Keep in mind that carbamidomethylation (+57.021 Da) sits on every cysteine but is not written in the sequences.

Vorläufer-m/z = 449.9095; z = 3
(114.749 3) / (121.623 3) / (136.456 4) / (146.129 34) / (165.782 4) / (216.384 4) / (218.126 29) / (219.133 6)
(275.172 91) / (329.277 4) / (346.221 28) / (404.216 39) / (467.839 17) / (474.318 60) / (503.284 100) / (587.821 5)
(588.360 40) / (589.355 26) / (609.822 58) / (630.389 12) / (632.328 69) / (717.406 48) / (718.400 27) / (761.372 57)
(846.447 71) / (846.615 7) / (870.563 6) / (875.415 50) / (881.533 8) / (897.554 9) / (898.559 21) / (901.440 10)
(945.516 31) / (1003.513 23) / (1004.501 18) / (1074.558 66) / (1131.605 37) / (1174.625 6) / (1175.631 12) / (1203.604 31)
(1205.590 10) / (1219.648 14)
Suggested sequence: KEEVEENKKSK
Certainty: 99%
Formula: C56H98N16O22; Theoretical neutral mass: 1346.7042 Da; Error: +1.9 ppm; Intensity explained: 81%; Bonds covered: 10 of 10; Neutral mass: 1346.707 Da
Fragment matches:
218.126 → z2
346.221 → z3
474.318 → z4
588.360 → z5
717.406 → z6
846.447 → z7
945.516 → z8
1074.558 → z9
1203.604 → z10
146.129 → c1
275.172 → c2
404.216 → c3
503.284 → c4
632.328 → c5
761.372 → c6
875.415 → c7
1003.513 → c8
1131.605 → c9
609.822 → c10++
219.133 → z2+H

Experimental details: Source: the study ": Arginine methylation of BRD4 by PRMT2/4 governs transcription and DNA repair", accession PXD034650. Sample from Homo sapiens. Digestion: trypsin. MS/MS on Orbitrap Fusion Lumos, fragmentation by ETD.